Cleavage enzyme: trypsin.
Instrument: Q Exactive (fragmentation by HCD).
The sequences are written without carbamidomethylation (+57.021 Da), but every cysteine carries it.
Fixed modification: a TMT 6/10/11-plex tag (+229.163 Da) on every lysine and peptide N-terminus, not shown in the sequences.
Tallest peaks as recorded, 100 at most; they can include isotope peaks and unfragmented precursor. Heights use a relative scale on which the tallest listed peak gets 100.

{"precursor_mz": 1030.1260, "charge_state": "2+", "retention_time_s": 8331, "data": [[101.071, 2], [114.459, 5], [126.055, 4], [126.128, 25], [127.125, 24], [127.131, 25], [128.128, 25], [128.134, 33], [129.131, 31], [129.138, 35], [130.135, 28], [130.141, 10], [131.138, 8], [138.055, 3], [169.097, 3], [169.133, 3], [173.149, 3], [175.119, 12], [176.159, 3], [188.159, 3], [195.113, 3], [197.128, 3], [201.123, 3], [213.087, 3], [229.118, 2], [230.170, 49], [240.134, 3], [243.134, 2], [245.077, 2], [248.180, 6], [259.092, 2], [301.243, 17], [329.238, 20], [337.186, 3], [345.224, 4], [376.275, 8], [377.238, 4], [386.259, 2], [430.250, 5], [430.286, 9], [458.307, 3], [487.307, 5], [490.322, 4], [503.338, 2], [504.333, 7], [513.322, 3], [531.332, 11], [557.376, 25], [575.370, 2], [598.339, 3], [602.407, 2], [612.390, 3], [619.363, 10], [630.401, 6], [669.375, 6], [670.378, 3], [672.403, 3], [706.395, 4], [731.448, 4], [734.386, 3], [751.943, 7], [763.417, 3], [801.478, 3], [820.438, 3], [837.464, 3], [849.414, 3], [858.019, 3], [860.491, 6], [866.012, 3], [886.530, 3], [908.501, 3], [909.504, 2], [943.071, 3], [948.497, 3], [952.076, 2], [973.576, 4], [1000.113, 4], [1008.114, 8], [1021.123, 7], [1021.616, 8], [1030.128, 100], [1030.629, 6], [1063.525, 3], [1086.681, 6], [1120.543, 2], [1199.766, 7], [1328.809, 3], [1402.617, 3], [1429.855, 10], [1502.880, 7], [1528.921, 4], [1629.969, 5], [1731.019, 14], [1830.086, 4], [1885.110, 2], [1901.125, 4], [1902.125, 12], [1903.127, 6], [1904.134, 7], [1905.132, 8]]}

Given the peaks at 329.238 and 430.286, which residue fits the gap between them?
The observed gap, 101.048, agrees with the residue mass of threonine (T), 101.048.

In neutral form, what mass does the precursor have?
(m/z − 1.00728) × 2 = 2058.237 Da.

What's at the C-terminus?
Arginine, symbol R.

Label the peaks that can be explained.
1030.13 → precursor 2+
230.17 → whole tag
129.14 → tag reporter
128.13 → tag reporter
129.13 → tag reporter
130.14 → tag reporter
127.13 → tag reporter
128.13 → tag reporter
126.13 → tag reporter
557.38 → y5
127.13 → tag reporter
329.24 → b1
301.24 → a1
1731.02 → y14
175.12 → y1
531.33 → b3
1429.86 → y11
130.14 → tag reporter
430.29 → b2
1021.62 → precursor-H2O 2+ M+1
131.14 → tag reporter
1021.12 → precursor-H2O 2+
1502.88 → b10
751.94 → b10 2+
1199.77 → y9
630.40 → b4
860.49 → b6
1030.63 → precursor 2+ M+1
1086.68 → y8
1629.97 → y13
1528.92 → y12
345.22 → y3
973.58 → b7
731.45 → b5
801.48 → b11 2+
1328.81 → y10
858.02 → b12 2+
866.01 → y14 2+
458.31 → y4
513.32 → b3-H2O
886.53 → b13 2+
672.40 → y6
943.07 → b14 2+
201.12 → internal TV
612.39 → b4-H2O
602.41 → a4
243.13 → internal EI
503.34 → a3

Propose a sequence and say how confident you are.
VTTVTEIGKDVIGLR (confidence 0.99)

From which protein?
Coatomer subunit alpha (Copa, Q8CIE6), residues 1203 to 1217.

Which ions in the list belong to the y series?
y1, y3, y4, y5, y6, y8, y9, y10, y11, y12, y13 and y14.